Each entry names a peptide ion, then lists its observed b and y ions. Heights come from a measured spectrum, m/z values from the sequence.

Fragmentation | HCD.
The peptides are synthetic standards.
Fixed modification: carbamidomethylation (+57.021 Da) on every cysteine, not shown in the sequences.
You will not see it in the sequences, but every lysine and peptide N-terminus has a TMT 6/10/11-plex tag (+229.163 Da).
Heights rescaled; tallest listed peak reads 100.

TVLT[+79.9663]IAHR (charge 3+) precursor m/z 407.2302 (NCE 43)
156.593	6	y2 2+
175.119	61	y1
192.111	2	y3 2+
312.178	18	y2
331.218	100	b1
383.215	53	y3
430.286	98	b2
496.299	12	y4
543.370	19	b3

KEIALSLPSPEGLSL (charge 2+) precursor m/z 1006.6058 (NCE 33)
132.102	2	y1
219.134	18	y2
332.218	1	y3
389.239	3	y4
518.282	2	y5
587.428	11	b1
607.400	100	b7 2+
615.335	95	y6
655.926	12	b8 2+
699.442	56	b9 2+
702.367	5	y7
716.471	13	b2
747.968	2	b10 2+
799.420	50	y8
812.490	25	b11 2+
829.555	14	b3
841.000	46	b12 2+
897.542	21	b13 2+
900.592	22	b4
912.504	5	y9
941.059	9	b14 2+
1013.676	30	b5
1100.708	48	b6
1213.792	60	b7
1310.845	1	b8
1397.877	18	b9

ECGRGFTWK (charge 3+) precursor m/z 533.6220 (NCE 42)
281.681	2	y2 2+
359.213	32	b1
366.687	22	b4 2+
376.276	100	y1
395.197	6	b5 2+
468.732	4	b6 2+
512.300	2	y6 2+
519.243	25	b2
540.811	4	y7 2+
562.355	67	y2
576.265	21	b3
612.295	7	b8 2+
620.827	18	y8 2+
663.403	35	y3
732.366	2	b4
810.471	7	y4
867.493	14	y5
1037.504	2	b7
1223.583	2	b8

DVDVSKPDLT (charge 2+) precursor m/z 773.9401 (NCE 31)
345.197	15	b1
444.266	6	b2
445.229	3	y4
551.829	29	b6 2+
559.292	27	b3
600.355	1	b7 2+
657.869	100	b8 2+
658.361	72	b4
714.411	13	b9 2+
745.393	3	b5
802.487	2	y5
889.519	4	y6
988.588	6	y7
1102.651	1	b6
1103.615	3	y8
1202.683	3	y9